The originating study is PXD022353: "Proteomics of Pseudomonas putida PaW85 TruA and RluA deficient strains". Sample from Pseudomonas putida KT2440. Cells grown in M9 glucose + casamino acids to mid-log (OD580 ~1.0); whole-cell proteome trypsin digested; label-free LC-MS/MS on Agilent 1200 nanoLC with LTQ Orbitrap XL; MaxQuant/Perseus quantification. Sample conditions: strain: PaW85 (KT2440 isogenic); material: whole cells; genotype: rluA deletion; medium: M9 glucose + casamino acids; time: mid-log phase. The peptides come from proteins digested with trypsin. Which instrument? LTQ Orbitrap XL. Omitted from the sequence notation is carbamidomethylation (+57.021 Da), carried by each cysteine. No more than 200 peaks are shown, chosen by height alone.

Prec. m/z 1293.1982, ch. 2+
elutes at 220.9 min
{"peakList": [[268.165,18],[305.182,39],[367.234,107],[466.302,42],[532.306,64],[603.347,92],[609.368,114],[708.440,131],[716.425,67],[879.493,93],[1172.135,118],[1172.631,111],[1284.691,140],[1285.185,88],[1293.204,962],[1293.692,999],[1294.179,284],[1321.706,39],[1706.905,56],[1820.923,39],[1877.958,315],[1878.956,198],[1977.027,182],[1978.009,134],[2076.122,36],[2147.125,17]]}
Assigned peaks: 305.182 -> y3 +ASK | 532.306 -> y5 +NI | 603.347 -> y6 +A | 716.425 -> y7 +L | 1321.706 -> y12 | 1820.923 -> y18 | 1877.958 -> y19 +G | 1977.027 -> y20 +V | 2076.122 -> y21 +V | 2147.125 -> y22 +A | 1172.135 -> y24²⁺ +PV | 609.368 -> b6 | 708.440 -> b7 +V | 879.493 -> b10 +GGG | 1706.905 -> b18 | 1284.691 -> prec-NH3²⁺ | 1293.204 -> prec²⁺ | 268.165 -> internal-PVA | 367.234 -> internal-PVAV | 466.302 -> internal-PVAVV | 1172.631 -> y24²⁺+i | 1285.185 -> prec-NH3²⁺+i | 1878.956 -> y19+i
Top candidate: NKPVAVVGGGNTAVEEALYLANIASK (confident)
Elemental formula: C114H189N31O37; Theoretical neutral mass: 2584.3861 Da; Matched intensity: 68%; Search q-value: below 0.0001; Taxon: Pseudomonas putida